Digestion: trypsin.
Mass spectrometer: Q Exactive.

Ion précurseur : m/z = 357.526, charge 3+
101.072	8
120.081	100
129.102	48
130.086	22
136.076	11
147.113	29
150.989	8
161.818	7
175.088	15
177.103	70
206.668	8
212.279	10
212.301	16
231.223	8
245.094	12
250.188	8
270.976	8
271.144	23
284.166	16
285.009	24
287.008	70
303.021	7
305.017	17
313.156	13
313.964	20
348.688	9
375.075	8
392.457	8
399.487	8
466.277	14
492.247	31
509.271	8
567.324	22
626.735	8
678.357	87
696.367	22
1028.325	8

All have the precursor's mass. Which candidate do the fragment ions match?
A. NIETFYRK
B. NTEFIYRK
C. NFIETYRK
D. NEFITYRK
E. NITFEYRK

Answer: C (NFIETYRK). b and y ion matches: 2 for A, 2 for B, 6 for C, 4 for D and 2 for E.

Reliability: confident, 99%
Assigned peaks:
120.08: imm. F
129.10: y1-H2O
130.09: y1-NH3
136.08: imm. Y
147.11: y1
245.09: b2-NH3
284.17: y4^2
348.69: y5^2
466.28: y3
567.32: y4
678.36: y5-H2O
696.37: y5